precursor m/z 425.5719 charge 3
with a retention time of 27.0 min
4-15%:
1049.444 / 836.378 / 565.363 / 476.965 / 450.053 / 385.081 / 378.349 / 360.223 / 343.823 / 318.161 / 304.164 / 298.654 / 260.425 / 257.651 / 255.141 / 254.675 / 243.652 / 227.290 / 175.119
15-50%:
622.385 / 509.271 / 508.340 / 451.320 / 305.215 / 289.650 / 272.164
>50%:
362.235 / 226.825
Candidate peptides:
  (+304.21)-GM(+15.99)SGGGGK(+304.21) (prob. 0.99)
Modifications: a TMTpro tag on the N-terminus, oxidation on M2 and a TMTpro tag on K8
Chemical formula: C40[13C]14H93N11[15N]4O17S
Calculated mass: 1273.6946 Da
Precursor mass error: -0.5 ppm
Intensity explained: 40%
Backbone bonds with an ion: 6 of 7
From protein: Adventurous gliding motility protein V (aglV, Q6MRB0)
Interpreted peaks: 254.675 [y2++], 305.215 [cleaved tag], 362.235 [b1], 451.320 [y1], 508.340 [y2], 509.271 [b2], 565.363 [y3], 622.385 [y4]

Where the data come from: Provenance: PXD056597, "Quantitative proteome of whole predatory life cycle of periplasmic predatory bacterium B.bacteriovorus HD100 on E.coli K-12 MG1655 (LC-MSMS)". The sample analysed here came from Bdellovibrio bacteriovorus HD100. Proteolytic enzyme: trypsin. The data come from Orbitrap Fusion Lumos.